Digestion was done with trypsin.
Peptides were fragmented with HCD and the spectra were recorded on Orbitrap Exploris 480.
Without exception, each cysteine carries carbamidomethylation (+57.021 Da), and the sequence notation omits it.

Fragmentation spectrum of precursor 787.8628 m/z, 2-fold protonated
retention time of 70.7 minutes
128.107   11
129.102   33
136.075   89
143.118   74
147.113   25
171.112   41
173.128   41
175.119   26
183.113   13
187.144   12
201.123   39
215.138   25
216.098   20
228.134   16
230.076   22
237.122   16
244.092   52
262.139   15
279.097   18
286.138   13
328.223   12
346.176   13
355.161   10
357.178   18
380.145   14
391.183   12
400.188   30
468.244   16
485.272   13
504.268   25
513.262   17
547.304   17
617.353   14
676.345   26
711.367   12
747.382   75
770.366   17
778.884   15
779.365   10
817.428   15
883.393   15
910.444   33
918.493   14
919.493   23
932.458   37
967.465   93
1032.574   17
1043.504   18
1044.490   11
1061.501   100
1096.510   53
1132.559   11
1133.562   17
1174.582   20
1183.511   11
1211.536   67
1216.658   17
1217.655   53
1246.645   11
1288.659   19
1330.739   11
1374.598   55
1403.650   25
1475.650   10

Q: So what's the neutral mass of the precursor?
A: Applying (m/z − 1.00728) × 2 yields 1573.711 Da.

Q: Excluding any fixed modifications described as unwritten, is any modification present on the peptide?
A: No, nothing to report.

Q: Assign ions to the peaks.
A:
| m/z | ion |
|---|---|
| 175.119 | y1 +R |
| 547.304 | y4 +QML |
| 676.345 | y5 +E |
| 747.382 | y6 +A |
| 910.444 | y7 +Y |
| 967.465 | y8 +G |
| 1096.510 | y9 +E |
| 1211.536 | y10 +D |
| 1374.598 | y11 +Y |
| 1475.650 | y12 +T |
| 201.123 | b2 +VT |
| 183.113 | b2-H2O |
| 346.176 | b3-H2O |
| 173.128 | a2 |
| 380.145 | int TYD |
| 136.075 | Y immonium |

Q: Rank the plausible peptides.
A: VTYDEGYAEQMLR (0.99)
Looks chimeric with: AVDNIEDAEILEDK, charge 2, m/z 787.38; its peaks: y1 147.113, b2 171.112, y2 262.139, b3 286.138, y3 391.183, y4 504.268, y5 617.353, y7 817.428, y8 932.458, y9 1061.501, y10 1174.582, y12 1403.650